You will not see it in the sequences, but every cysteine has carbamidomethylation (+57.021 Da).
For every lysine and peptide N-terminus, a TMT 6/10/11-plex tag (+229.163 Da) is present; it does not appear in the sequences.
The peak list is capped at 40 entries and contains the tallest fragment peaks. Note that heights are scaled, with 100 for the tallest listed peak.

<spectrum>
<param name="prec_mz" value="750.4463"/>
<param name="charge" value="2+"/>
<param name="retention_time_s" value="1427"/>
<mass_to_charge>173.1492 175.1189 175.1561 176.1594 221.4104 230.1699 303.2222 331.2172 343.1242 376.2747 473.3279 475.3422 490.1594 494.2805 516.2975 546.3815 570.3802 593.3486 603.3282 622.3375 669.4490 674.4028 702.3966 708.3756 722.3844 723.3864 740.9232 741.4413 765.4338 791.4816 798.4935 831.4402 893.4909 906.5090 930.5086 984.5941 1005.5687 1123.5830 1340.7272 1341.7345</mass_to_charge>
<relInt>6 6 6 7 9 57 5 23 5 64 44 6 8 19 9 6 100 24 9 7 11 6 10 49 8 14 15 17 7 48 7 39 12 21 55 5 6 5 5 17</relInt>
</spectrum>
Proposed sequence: TGQSVEVPPK
Confidence in the match: confident
Mods: only the fixed ones | Elemental formula: C61[13C]8H116N14[15N]2O20 | Monoisotopic mass: 1498.8761 Da | Precursor error: +1.3 ppm | Order not shown by the fragments: G2-Q3
Explained peaks: cleaved tag at 230.1699, a1 at 303.2222, b1 at 331.2172, y1 at 376.2747, y2 at 473.3279, b3 at 516.2975, y3 at 570.3802, b4 at 603.3282, y4 at 669.4490, a5 at 674.4028, b5 at 702.3966, parent-H2O++ at 741.4413, y5 at 798.4935, b6 at 831.4402, b7 at 930.5086, y7 at 984.5941

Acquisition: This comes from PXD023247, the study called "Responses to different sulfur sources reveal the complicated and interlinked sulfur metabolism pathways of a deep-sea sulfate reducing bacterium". The sample comes from Oceanidesulfovibrio marinus. The sample: run type: fraction series; strain: CS1; material: cells. Digest: trypsin. Instrument: Q Exactive Plus, HCD.